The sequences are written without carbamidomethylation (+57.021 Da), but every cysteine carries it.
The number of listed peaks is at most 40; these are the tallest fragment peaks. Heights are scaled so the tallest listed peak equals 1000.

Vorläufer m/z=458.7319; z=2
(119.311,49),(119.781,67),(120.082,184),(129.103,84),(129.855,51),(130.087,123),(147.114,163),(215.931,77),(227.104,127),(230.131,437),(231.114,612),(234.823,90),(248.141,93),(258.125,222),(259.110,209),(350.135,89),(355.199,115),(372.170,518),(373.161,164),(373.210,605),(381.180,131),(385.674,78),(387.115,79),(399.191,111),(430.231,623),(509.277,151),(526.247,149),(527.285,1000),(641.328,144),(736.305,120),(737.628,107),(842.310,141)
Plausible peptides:
- QFNPGPEK	99%
Chemical formula: C41H61N11O13
Calculated monoisotopic mass: 915.4450 Da
Precursor mass error: +4.6 ppm
Explained intensity: 67%
Protein: Glucosamine-6-phosphate deaminase 1 (GNPDA1, P46926)
Neutral mass: 915.449 Da
Order not fixed by the main ion series: Q1-F2, P6-E7
Fragment annotation:
527.285 y5
430.231 y4
373.210 y3
372.170 b3-H2O
258.125 b2-H2O
259.110 b2-NH3
120.082 F immonium
147.114 y1
509.277 y5-H2O
526.247 b5-H2O
641.328 y6
381.180 internal-PGPE
227.104 internal-PE
130.087 y1-NH3
355.199 y3-H2O
248.141 a2
129.103 y1-H2O

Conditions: Taxonomy: Homo sapiens. The fragments were produced by HCD.